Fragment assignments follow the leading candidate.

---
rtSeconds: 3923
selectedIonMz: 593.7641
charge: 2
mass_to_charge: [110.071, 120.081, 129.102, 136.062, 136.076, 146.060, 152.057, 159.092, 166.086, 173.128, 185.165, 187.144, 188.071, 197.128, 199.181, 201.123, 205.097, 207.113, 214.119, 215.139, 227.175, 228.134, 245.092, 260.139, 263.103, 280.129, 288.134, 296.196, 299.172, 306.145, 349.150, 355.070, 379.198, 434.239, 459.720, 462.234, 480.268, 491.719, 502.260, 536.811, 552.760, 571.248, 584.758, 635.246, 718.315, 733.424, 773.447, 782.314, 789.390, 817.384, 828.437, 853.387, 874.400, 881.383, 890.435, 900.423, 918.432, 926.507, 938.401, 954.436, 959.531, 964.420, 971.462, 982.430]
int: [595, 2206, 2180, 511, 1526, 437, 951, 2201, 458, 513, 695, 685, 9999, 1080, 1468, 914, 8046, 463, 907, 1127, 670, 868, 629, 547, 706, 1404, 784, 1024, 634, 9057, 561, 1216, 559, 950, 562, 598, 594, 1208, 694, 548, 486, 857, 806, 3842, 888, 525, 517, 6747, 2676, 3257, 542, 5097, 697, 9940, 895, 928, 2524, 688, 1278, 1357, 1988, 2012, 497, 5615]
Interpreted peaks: 205.097 y1, 306.145 y2, 635.246 b5, 782.314 b6, 881.383 b7, 982.430 b8, 491.719 b8++, 288.134 y2-H2O, 571.248 b5-CH4SO, 718.315 b6-CH4SO, 817.384 b7-CH4SO, 918.432 b8-CH4SO, 964.420 b8-H2O, 853.387 a7, 954.436 a8, 584.758 p-H2O++, 173.128 internal VT-CO, 201.123 internal VT, 263.103 internal DF, 120.081 immonium F, 159.092 immonium W
First choice: RSM(ox)EDFVTW - 0.99
Mods: oxidation on M3; Chemical formula: C52H75N13O17S; Mass error: +1.0 ppm; Share of listed intensity explained: 59%; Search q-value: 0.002; Stretches of unproven order: R1-D5

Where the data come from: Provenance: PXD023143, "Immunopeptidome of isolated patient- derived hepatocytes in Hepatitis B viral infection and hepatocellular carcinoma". Organism: Homo sapiens. Sample conditions: extract: HLA-I bound peptides (immunoprecipitation). The spectra come from peptides that were not subjected to protease digestion. Instrument and fragmentation method: Orbitrap Fusion Lumos, HCD.